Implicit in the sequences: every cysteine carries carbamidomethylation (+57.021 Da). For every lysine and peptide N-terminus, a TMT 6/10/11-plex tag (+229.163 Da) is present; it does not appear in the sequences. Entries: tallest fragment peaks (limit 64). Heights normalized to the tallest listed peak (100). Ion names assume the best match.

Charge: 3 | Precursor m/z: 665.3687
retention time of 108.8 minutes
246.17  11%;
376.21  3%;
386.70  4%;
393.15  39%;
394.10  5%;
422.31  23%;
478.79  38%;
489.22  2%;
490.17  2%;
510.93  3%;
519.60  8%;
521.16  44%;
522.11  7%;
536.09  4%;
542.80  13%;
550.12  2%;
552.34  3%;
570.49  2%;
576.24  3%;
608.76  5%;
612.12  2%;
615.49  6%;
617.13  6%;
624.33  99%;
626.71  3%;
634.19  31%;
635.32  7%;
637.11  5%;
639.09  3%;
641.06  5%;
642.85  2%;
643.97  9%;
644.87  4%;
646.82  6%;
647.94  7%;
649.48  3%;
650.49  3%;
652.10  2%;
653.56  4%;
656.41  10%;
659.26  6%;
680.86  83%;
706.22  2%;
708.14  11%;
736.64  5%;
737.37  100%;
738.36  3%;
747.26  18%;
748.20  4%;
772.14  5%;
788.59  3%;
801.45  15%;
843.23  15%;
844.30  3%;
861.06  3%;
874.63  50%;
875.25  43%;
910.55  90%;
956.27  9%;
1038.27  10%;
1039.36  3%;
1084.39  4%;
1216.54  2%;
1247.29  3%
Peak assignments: 246.17 y2 +AR; 393.15 y3 +F; 521.16 y4 +Q; 634.19 y5 +L; 747.26 y6 +L; 1038.27 y8 +QY; 519.60 y8²⁺; 576.24 y9²⁺ +L; 489.22 b3 +ATS; 772.14 b6 +PAD; 843.23 b7 +A; 422.31 b7²⁺; 956.27 b8 +L; 478.79 b8²⁺; 1084.39 b9 +Q; 542.80 b9²⁺; 624.33 b10²⁺ +Y; 680.86 b11²⁺ +L; 737.37 b12²⁺ +L; 801.45 b13²⁺ +Q; 874.63 b14²⁺ +F; 617.13 y5-NH3; 910.55 b15²⁺ or y7; 394.10 y3 13C; 522.11 y4 13C; 635.32 y5 13C; 748.20 y6 13C; 844.30 b7 13C; 1039.36 y8 13C
Peptide candidates:
* ATSPADALQYLLQFAR, probability 99%
PTMs: only the fixed ones; Formula: C88[13C]4H145N22[15N]O26; Calculated mass: 1993.0836 Da; Error: +0.4 ppm; Intensity explained: 80%; Protein: Integrator complex subunit 4 (Ints4, Q8CIM8); Location: 47-62; Taxon: Mus musculus

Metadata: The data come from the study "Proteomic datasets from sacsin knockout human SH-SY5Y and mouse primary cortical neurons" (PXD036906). The biological material was derived from Mus musculus. Peptides were generated by digestion with trypsin. The data were collected using CID fragmentation. Expect fragment mass errors of up to 0.5 m/z.